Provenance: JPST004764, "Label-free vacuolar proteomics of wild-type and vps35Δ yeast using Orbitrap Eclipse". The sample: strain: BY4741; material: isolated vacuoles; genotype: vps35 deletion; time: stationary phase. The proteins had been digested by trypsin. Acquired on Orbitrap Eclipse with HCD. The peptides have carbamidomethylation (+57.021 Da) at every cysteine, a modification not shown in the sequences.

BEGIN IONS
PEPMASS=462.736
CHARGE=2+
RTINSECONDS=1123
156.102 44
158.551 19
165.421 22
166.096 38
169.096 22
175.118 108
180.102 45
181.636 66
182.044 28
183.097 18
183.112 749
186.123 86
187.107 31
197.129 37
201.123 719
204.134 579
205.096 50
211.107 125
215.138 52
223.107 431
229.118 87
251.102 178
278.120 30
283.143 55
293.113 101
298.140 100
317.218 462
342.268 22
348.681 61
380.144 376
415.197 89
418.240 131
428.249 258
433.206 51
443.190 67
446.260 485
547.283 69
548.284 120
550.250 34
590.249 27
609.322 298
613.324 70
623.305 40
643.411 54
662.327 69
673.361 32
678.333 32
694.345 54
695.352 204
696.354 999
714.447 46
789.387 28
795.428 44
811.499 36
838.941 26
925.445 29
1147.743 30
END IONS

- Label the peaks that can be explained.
  204.134 -> y2 | 317.218 -> y3 | 446.260 -> y4 | 609.322 -> y5 | 696.354 -> y6 | 348.681 -> y6++ | 795.428 -> y7 | 229.118 -> b2 | 186.123 -> y2-H2O | 187.107 -> y2-NH3 | 428.249 -> y4-H2O | 211.107 -> b2-H2O | 298.140 -> b3-H2O | 590.249 -> b5-H2O | 201.123 -> a2 | 223.107 -> int. SY-CO | 251.102 -> int. SY | 293.113 -> int. YE | 380.144 -> int. SYE

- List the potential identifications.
  EVSYEIGK (prob. 99%)

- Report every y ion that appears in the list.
  y2, y3, y4, y5, y6 and y7.

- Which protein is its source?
  Vacuolar protein sorting-associated protein 45 (VPS45, P38932), residues 203 to 210.

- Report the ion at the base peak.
  The peak at m/z 696.354 comes from y6, that is, the last 6 residues (SYEIGK), charge 1+.